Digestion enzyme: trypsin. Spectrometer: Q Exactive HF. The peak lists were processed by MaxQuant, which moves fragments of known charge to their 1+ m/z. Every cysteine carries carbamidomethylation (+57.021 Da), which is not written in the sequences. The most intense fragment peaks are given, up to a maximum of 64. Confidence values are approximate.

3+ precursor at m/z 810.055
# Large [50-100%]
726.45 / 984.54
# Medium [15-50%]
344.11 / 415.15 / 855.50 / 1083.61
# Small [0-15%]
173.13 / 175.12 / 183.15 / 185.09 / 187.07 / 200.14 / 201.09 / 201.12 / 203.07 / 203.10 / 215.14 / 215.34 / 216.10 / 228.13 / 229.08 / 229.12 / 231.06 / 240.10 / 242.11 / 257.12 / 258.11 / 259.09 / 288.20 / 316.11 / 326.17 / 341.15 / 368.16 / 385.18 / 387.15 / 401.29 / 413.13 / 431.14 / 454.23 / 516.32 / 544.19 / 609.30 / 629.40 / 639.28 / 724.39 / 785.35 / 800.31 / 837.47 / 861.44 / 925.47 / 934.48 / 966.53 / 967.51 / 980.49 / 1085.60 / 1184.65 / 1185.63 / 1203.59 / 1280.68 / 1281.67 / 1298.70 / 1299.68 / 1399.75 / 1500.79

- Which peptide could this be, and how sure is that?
  (ac)-ADDAEQQQTTNTVEEPLDLIR [99%]

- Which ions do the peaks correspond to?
  internal-TV-CO: 173.13
y1: 175.12
internal-TT-H2O: 185.09
internal-DA: 187.07
a2: 201.09
internal-TV: 201.12
internal-DD-CO: 203.07
internal-TT: 203.10
internal-TN: 216.10
b2: 229.08
internal-VE: 229.12
internal-DD: 231.06
internal-EQ-H2O: 240.10
internal-QQ: 257.12
internal-EQ: 258.11
internal-EE: 259.09
y2: 288.20
a3: 316.11
internal-PLD: 326.17
b3: 344.11
internal-QQQ: 385.18
a4: 387.15
y3: 401.29
b4: 415.15
internal-DDAE: 431.14
y4: 516.32
b5: 544.19
y5: 629.40
y6: 726.45
b7: 800.31
y7: 855.50
y8-H2O: 966.53
y8-NH3: 967.51
y8: 984.54
y9: 1083.61
y10: 1184.65
y11-H2O: 1280.68
y11-NH3: 1281.67
y11: 1298.70
y12: 1399.75
y13: 1500.79

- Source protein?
  U6 snRNA-associated Sm-like protein LSm3 (lsm3, E7EZE6), residues 2 to 22.

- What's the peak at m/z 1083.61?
  m/z 1083.61 is assigned as y9, that is, the last 9 residues (VEEPLDLIR), charge 1+.

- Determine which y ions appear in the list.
  y1, y2, y3, y4, y5, y6, y7, y8, y9, y10, y11, y12 and y13.